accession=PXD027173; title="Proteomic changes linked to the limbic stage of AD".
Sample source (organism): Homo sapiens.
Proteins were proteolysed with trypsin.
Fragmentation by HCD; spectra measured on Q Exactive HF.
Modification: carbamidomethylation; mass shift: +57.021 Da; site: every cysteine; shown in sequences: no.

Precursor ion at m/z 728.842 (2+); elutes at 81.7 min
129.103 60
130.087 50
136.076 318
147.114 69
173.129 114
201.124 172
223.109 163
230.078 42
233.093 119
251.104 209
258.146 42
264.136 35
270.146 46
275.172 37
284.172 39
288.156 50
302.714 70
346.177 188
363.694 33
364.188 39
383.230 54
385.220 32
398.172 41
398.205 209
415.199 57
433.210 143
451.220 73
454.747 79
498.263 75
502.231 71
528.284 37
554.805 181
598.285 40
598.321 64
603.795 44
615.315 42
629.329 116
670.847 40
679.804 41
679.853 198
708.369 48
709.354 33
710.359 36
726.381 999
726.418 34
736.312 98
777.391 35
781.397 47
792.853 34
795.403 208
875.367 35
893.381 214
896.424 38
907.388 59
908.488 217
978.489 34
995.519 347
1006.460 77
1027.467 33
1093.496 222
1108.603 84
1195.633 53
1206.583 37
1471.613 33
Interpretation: YSISLS(ph)PPEQQK
Confidence in the match: 99%
Other candidates: -
Formula: C61H98N15O24P
Calculated mass: 1455.6647 Da
Cleavages seen: 8 of 11
From protein: Arf-GAP with coiled-coil, ANK repeat and PH domain-containing protein 2 (ACAP2, Q15057)
Residues: 516-527
Taxon: Homo sapiens
Labelled peaks: 147.114 (y1), 275.172 (y2), 629.329 (y5), 726.381 (y6), 363.694 (y6++), 893.381 (y7), 1006.460 (y8), 1093.496 (y9), 1206.583 (y10), 603.795 (y10++), 251.104 (b2), 364.188 (b3), 451.220 (b4), 129.103 (y1-H2O), 130.087 (y1-NH3), 258.146 (y2-NH3), 385.220 (y3-H2O), 708.369 (y6-H2O), 709.354 (y6-NH3), 795.403 (y7-H3PO4), 875.367 (y7-H2O), 398.205 (y7-H3PO4++), 908.488 (y8-H3PO4), 454.747 (y8-H3PO4++), 995.519 (y9-H3PO4), 498.263 (y9-H3PO4++), 1108.603 (y10-H3PO4), 554.805 (y10-H3PO4++), 1195.633 (y11-H3PO4), 598.321 (y11-H3PO4++), 233.093 (b2-H2O), 346.177 (b3-H2O), 433.210 (b4-H2O), 223.109 (a2), 679.853 (precursor-H3PO4++), 173.129 (internal SI-CO), 201.124 (internal SI), 270.146 (internal SIS-H2O), 288.156 (internal SIS), 136.076 (immonium Y)